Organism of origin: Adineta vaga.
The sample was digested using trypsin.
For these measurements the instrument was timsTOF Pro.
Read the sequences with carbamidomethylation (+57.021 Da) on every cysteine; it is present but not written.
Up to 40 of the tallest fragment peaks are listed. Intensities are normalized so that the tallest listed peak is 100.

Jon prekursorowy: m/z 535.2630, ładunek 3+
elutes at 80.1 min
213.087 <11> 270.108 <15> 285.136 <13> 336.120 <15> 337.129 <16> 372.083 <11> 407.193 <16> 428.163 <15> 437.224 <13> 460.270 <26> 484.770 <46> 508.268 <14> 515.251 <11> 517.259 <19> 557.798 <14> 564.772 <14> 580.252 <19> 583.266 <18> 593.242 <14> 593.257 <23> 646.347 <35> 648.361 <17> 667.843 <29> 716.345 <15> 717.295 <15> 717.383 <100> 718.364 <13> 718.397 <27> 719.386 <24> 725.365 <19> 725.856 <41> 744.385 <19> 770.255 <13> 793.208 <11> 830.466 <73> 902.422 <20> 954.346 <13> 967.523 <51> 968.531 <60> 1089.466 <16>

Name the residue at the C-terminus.
Residue: arginine (R).

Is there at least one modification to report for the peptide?
None to report.

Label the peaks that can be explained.
270.108  b3
336.120  int(DGY)
460.270  y3
508.268  int(HLAW)
557.798  y8^2
646.347  y4
667.843  y10^2
716.345  y11-18^2
717.295  int(PDGYFH)
717.383  y5
725.365  y11^2
830.466  y6
967.523  y7
968.531  y7+i

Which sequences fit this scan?
GPDGYFHLAWVWR, 99%

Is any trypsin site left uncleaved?
None present.

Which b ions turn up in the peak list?
b3.

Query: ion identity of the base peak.
m/z 717.383 is y5: the last 5 residues (AWVWR), charge 1+.

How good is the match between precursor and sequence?
Since the calculated m/z is 535.2650, the error works out to -3.7 ppm.